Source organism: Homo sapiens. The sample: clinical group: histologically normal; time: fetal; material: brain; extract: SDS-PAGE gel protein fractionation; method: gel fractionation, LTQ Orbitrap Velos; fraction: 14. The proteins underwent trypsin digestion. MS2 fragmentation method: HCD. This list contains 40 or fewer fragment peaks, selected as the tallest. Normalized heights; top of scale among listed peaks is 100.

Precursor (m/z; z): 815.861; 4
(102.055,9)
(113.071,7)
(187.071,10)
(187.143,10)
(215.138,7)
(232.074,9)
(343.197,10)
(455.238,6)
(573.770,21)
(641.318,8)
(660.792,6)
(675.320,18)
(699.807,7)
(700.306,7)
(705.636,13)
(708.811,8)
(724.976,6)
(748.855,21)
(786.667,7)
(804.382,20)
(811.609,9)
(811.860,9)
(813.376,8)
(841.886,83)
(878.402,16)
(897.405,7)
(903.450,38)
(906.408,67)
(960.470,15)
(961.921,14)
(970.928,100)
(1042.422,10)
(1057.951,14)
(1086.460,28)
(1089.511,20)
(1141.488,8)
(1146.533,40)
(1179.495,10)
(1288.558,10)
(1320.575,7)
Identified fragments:
  1057.951 y18 2+
  705.636 y18 3+
  1086.460 y19 2+ +G
  1179.495 y21 2+ +GE
  786.667 y21 3+
  455.238 b4
  641.318 b5 +W
  804.382 b6 +Y
  903.450 b7 +V
  960.470 b8 +G
  1089.511 b9 +E
  1146.533 b10 +G
  573.770 b10 2+
  811.609 p-NH3 4+
  102.055 Imm-E
  811.860 p-NH3 4+ isotope
Top hit: AFVHWYVGEGMEEGEFSEAREDMAALEK[+43.0058]
Reliability: fair
Close rivals: [+43.0058]-AFVHWYVGEGMEEGEFSEAREDMAALEK (speculative)
Precursor neutral mass: 3259.415 Da